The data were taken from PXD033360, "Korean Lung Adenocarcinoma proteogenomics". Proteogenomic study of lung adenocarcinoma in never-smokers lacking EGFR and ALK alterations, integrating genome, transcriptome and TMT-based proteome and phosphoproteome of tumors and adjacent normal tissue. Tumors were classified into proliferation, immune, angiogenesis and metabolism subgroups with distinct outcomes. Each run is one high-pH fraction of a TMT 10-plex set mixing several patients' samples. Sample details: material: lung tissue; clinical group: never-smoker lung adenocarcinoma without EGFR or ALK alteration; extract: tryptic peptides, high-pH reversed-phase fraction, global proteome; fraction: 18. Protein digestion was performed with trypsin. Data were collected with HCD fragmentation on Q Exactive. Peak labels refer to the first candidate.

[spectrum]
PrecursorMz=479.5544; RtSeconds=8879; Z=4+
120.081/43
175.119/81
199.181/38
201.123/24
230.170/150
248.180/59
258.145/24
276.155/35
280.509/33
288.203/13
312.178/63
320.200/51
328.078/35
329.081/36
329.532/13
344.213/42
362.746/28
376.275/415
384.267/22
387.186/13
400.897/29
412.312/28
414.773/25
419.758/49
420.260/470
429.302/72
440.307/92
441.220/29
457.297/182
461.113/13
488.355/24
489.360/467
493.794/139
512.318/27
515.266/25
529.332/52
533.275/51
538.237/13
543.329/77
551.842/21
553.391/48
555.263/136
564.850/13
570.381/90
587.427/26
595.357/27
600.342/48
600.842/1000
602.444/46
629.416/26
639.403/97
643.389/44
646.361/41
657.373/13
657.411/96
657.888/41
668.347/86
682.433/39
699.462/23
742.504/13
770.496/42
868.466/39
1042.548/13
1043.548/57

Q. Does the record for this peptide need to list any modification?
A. Yes, record a TMT 6/10/11-plex tag on the N-terminus, a TMT 6/10/11-plex tag on K1 and a TMT 6/10/11-plex tag on K10.

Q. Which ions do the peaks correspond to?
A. imm(F) 120.081 | tag ion 230.170 | b3 3+ 280.509 | b4 3+ 329.532 | b2 2+ 362.746 | y1 376.275 | b6 3+ 400.897 | b3 2+ 420.260 | y2 489.360 | b4 2+ 493.794 | b5 2+ 543.329 | b1 587.427 | b6 2+ 600.842 | y3 602.444

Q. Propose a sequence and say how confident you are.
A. [+229.1629]-K[+229.1629]HDFVDLIIK[+229.1629] (99%)

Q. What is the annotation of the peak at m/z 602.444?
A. The ion observed at m/z 602.444 is y3. It represents the last 3 residues (IIK), charge 1+.

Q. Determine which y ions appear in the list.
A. y1, y2 and y3.

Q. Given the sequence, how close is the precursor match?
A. The theoretical value, m/z 479.5551, yields a relative error of -1.4 ppm.

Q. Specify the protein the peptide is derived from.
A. Serine/threonine-protein phosphatase 6 regulatory subunit 3 (PPP6R3, Q5H9R7), residues 146 to 155.